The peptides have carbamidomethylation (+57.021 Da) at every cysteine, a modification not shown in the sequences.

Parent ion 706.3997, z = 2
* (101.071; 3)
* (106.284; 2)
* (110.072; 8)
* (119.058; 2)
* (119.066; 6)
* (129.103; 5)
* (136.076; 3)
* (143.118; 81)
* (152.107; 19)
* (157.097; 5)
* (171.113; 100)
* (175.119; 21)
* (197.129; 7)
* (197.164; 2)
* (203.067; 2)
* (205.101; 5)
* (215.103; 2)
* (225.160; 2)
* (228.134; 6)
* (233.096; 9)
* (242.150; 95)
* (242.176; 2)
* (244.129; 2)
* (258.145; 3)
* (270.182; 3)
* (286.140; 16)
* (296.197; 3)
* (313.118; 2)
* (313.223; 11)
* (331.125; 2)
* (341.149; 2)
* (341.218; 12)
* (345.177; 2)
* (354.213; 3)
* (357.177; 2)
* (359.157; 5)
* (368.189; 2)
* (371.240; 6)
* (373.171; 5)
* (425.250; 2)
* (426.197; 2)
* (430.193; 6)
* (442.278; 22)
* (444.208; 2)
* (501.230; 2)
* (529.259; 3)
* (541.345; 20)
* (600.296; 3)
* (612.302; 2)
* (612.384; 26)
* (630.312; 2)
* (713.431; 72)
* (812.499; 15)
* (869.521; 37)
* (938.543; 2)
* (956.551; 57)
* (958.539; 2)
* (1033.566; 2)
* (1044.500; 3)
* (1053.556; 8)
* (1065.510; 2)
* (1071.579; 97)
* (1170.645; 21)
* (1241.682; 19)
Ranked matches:
- AVAVDSGVTAVAK[Crotonyl]R - 0.99
Modifications: crotonylation on K13
Bonds covered: 12 of 13
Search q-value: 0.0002
Protein: DNA-directed RNA polymerase subunit beta (rpoB, P0A8V4)
Protein positions: 707-720
Protein's organism: Escherichia coli
Order not shown by the fragments: A1-V2
Assigned peaks:
GV-CO internal: 129.103
a(2): 143.118
GV internal: 157.097
b(2): 171.113
y(1): 175.119
DS internal: 203.067
VD internal: 215.103
b(3): 242.150
SGV internal: 244.129
GVT internal: 258.145
VAV internal: 270.182
AVD internal: 286.140
a(4): 313.223
b(4): 341.218
SGVT internal: 345.177
y(2)-NH3: 354.213
VDSG internal: 359.157
y(2): 371.240
AVDS internal: 373.171
y(3)-NH3: 425.250
y(3): 442.278
y(4): 541.345
b(7): 600.296
y(5): 612.384
y(6): 713.431
y(7): 812.499
y(8): 869.521
y(9)-H2O: 938.543
y(9): 956.551
y(10): 1071.579
y(11): 1170.645
y(12): 1241.682

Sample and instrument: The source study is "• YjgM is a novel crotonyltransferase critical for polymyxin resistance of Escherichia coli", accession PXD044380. The sample was taken from Escherichia coli. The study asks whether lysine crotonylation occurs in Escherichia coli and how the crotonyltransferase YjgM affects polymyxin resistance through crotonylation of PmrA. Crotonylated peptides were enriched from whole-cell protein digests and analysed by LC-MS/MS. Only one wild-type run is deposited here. The sample: material: whole-cell protein; genotype: wild type; extract: crotonyl-lysine peptide enrichment. The protease used was trypsin. Spectra were acquired by HCD fragmentation; the instrument was Q Exactive.